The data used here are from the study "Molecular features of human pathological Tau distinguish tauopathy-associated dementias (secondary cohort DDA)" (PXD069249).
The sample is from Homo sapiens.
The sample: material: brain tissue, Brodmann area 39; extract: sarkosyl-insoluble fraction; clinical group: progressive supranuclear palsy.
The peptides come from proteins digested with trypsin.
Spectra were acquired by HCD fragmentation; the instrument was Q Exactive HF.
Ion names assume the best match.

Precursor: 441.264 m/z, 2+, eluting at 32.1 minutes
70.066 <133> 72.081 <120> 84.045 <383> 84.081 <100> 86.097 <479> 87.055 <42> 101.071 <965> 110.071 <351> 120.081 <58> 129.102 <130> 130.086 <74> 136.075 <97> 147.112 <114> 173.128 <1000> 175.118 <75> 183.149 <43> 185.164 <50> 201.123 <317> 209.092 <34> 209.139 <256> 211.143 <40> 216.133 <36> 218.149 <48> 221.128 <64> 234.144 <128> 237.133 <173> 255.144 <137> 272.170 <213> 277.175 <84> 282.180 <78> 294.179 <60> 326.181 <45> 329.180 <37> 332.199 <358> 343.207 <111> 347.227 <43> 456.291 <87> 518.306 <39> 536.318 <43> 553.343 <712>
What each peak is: 175.118 y_1, 272.170 y_2, 343.207 y_3, 456.291 y_4, 553.343 y_5, 277.175 y_5(2+), 201.123 b_2, 329.180 b_3, 255.144 y_2-NH3, 326.181 y_3-NH3, 536.318 y_5-NH3, 173.128 a_2, 183.149 PL-CO internal, 211.143 PL internal, 282.180 PLA internal, 70.066 imm. P, 84.045 imm. Q-NH3, 86.097 imm. L/I, 101.071 imm. Q
Proposed sequence: SLQPLAPR - firm
Chemical formula: C39H68N12O11 | Residues the ladder does not order: S1-L2